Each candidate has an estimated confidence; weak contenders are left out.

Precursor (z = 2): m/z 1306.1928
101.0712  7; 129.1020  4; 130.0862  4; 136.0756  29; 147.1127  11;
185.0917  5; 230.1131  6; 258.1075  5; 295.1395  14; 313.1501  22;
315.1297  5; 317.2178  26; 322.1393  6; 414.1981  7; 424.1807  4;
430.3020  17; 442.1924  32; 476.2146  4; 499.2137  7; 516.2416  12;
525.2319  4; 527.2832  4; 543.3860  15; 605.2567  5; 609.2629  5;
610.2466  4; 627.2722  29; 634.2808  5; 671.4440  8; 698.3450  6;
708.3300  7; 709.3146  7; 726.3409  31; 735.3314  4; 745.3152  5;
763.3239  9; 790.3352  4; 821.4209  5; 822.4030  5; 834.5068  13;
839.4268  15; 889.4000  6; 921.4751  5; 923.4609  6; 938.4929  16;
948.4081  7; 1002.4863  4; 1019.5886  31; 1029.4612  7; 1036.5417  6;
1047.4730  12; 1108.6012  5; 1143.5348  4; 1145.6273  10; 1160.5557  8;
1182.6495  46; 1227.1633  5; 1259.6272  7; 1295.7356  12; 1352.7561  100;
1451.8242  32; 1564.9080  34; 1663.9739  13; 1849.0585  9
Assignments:
* 101.0712 = imm. Q
* 129.1020 = y(1)-H2O
* 130.0862 = y(1)-NH3
* 136.0756 = imm. Y
* 147.1127 = y(1)
* 185.0917 = internal PS
* 230.1131 = internal QE-CO
* 258.1075 = internal QE
* 295.1395 = internal PSQ-H2O
* 313.1501 = internal PSQ
* 315.1297 = internal QEG
* 317.2178 = y(3)
* 322.1393 = b(3)
* 414.1981 = internal EGQV
* 430.3020 = y(4)
* 442.1924 = internal PSQE
* 476.2146 = internal YPSQ
* 499.2137 = internal PSQEG
* 543.3860 = y(5)
* 627.2722 = internal PSQEGQ
* 634.2808 = b(6)
* 671.4440 = y(6)
* 735.3314 = a(7)
* 745.3152 = b(7)-H2O
* 763.3239 = b(7)
* 834.5068 = y(7)
* 948.4081 = b(9)
* 1019.5886 = y(9)
* 1029.4612 = b(10)-H2O
* 1047.4730 = b(10)
* 1143.5348 = b(11)-NH3
* 1145.6273 = y(21) 2+
* 1160.5557 = b(11)
* 1182.6495 = y(10)
* 1227.1633 = y(22) 2+
* 1259.6272 = b(12)
* 1295.7356 = y(11)
* 1352.7561 = y(12)
* 1451.8242 = y(13)
* 1564.9080 = y(14)
* 1663.9739 = y(15)
* 1849.0585 = y(17)
Candidates:
1. SAYPSQEGQVLVGIYGQYQLLGIK [firm]
Mods: none
Elemental formula: C120H187N29O36
Monoisotopic mass: 2610.3694 Da
Share of listed intensity explained: 79%
Bonds covered: 17 of 23
Protein match: Pancreatic adenocarcinoma up-regulated factor (ZG16B, Q96DA0)
Residues whose order the peaks leave open: S1-A2, P4-Q6, G8-Q9, G16-Q17, G22-I23

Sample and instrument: The sample analysed here came from Homo sapiens. Conditions of this sample: material: saliva; clinical group: healthy; fraction: 7. The technique used to fragment the peptides was HCD.